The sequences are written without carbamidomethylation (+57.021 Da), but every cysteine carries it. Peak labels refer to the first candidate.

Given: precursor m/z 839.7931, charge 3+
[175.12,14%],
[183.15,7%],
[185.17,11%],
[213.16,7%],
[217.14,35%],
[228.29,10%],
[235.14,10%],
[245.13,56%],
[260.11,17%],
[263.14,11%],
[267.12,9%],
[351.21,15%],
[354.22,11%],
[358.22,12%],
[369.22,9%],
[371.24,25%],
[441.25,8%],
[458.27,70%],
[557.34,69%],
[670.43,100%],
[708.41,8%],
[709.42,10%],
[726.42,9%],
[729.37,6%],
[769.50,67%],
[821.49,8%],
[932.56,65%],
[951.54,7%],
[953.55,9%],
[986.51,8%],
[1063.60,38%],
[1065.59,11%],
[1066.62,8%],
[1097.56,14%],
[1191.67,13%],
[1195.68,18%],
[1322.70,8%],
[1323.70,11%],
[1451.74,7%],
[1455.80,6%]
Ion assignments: [(175.12, "y_1"), (185.17, "int(VI-CO)"), (213.16, "int(VI)"), (217.14, "a_2"), (235.14, "int(YV-CO)"), (245.13, "b_2"), (260.11, "int(MQ)"), (263.14, "int(YV)"), (354.22, "y_3-NH3"), (358.22, "b_3"), (369.22, "int(PLGT)"), (371.24, "y_3"), (441.25, "y_4-NH3"), (458.27, "y_4"), (557.34, "y_5"), (670.43, "y_6"), (708.41, "b_7-H2O"), (726.42, "b_7"), (769.50, "y_7"), (821.49, "b_8-H2O"), (932.56, "y_8"), (953.55, "b_10"), (1063.60, "y_9"), (1195.68, "b_12"), (1322.70, "y_11"), (1323.70, "y_11+i"), (1451.74, "y_12")]
Sequences that fit:
* LMLPLGTIGGLEMQMYVIVSPVR (99%)
PTMs: none
Formula: C114H193N27O30S3
Calculated mass: 2516.3569 Da

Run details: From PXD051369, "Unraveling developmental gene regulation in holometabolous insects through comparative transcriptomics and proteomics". The sample is from Bombyx mori. Conditions of this sample: material: whole animal; time: pupa, day 3 post-pupation; stage: pupa. Proteolytic enzyme: trypsin. Instrument = Orbitrap Exploris 480; fragmentation = HCD.